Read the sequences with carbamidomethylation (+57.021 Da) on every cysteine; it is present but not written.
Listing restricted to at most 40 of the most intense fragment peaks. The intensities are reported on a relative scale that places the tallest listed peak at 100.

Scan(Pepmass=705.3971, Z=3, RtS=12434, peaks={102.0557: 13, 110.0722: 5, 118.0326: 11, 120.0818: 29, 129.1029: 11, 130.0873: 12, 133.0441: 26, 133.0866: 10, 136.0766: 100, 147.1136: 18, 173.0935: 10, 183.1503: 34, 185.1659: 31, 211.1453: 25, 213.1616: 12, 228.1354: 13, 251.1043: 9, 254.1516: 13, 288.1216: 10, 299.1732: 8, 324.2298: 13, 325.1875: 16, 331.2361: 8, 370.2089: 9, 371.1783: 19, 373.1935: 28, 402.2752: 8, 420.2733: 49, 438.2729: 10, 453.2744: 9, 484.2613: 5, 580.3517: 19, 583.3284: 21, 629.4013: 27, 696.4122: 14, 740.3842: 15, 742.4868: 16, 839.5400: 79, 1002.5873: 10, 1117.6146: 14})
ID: VLCPIIQ(deam)TADYPINLAAIK
Estimated probability: 85%
Close rivals: VLCPIIQTADYPINLAAIK isolated at M+1, probability 15%
The 1 Da shift has two readings: isotope or deamidation.
Precursor mass error: +9.5 ppm; Intensity explained: 87%; Precursor neutral mass: 2113.169 Da; Order taken from the database: V1-L2, P4-I5, Q7-A9, N14-L15, A17-I18
Fragment ions for the first candidate: 129.1029 is y1-H2O; 130.0873 is y1-NH3; 133.0441 is immonium C(cam); 136.0766 is immonium Y; 147.1136 is y1; 173.0935 is int(TA); 183.1503 is int(PI-CO); 185.1659 is a2; 211.1453 is int(PI); 213.1616 is b2; 228.1354 is int(IN); 288.1216 is int(TAD); 299.1732 is int(NLA); 324.2298 is int(PII); 325.1875 is int(PIN); 331.2361 is y3; 370.2089 is int(NLAA); 371.1783 is int(LCP); 373.1935 is b3; 402.2752 is y4; 420.2733 is y8^2; 438.2729 is int(PINL); 453.2744 is int(PIIQ(deam)); 484.2613 is int(LCPI); 580.3517 is int(PINLAA); 583.3284 is b5; 629.4013 is y6; 696.4122 is b6; 742.4868 is y7; 839.5400 is y8; 1002.5873 is y9; 1117.6146 is y10

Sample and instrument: Derived from Homo sapiens. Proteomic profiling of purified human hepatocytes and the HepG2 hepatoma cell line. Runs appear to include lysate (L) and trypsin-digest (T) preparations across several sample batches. The sample: method: Q Exactive, LC-MS/MS. The digest was prepared with trypsin. The method of fragmentation was HCD.